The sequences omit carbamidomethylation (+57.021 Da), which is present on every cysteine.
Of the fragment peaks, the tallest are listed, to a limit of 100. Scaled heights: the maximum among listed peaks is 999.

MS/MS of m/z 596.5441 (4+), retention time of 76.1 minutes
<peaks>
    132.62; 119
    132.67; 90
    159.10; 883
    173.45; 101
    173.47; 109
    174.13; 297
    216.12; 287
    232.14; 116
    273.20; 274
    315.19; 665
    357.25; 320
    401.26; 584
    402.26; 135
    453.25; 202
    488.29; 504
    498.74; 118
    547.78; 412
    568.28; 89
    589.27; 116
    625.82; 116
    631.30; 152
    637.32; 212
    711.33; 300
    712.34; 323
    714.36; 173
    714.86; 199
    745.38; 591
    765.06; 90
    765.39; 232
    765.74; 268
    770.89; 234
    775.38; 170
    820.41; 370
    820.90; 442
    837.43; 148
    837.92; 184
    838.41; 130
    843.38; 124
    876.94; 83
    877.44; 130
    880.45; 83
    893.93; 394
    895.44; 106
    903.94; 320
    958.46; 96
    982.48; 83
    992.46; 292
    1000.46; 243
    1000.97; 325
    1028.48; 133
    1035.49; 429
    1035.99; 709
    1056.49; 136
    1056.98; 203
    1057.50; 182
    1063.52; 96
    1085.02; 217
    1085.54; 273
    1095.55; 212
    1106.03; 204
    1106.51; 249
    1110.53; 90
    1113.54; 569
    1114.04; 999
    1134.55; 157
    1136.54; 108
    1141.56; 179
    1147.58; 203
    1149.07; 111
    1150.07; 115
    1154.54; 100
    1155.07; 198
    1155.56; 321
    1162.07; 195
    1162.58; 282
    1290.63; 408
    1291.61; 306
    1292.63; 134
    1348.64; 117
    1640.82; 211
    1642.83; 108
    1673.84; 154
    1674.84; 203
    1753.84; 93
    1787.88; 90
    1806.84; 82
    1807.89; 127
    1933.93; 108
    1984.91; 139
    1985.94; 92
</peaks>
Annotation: 159.10 [z1]; 174.13 [c1]; 216.12 [z2]; 232.14 [y2]; 273.20 [c2]; 315.19 [z3]; 401.26 [c3]; 453.25 [z4+H]; 488.29 [c4]; 547.78 [z11(2+)]; 568.28 [z5+H]; 711.33 [z7]; 712.34 [z7+H]; 714.36 [z14(2+)]; 714.86 [z14(2+) M+1]; 745.38 [c6]; 820.41 [z16(2+)]; 820.90 [z16(2+) M+1]; 837.43 [c15(2+)]; 992.46 [z19(2+)]; 1028.48 [c9]; 1035.49 [c19(2+)]; 1035.99 [c19(2+) M+1]; 1056.49 [z20(2+)]; 1056.98 [z20(2+) M+1]; 1085.02 [c20(2+)]; 1095.55 [z11+H]; 1106.03 [z21(2+)]; 1113.54 [c21(2+)]; 1114.04 [c21(2+) M+1]; 1290.63 [c11]; 1673.84 [c15]; 1674.84 [c15 M+1]; 1984.91 [z19+H]
Rank 1: RVQSCPDPAVYGVVQSGDHVGR - near certain
PTMs: only the fixed ones
Mass error: -1.1 ppm
Share of listed intensity explained: 56%
Cleavages seen: 12 of 21
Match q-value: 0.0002
From protein: (E3-independent) E2 ubiquitin-conjugating enzyme UBE2O (Ube2o, Q6ZPJ3)
Residues: 589-610
Taxon: Mus musculus
Neutral mass: 2382.147 Da
Residues whose order the peaks leave open: C5-P6, D7-P8, V10-Y11, G12-Q15, S16-H19

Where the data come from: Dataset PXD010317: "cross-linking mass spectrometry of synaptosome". Biological source: Mus musculus. Sample details: run type: fraction series; strain: C57BL/6; material: hippocampus; extract: synaptosome fraction; treatment: DSSO cross-linking; fraction: SCX fraction 18. The proteins had been digested by trypsin. Acquisition details: instrument LTQ Orbitrap Elite, fragmentation ETD.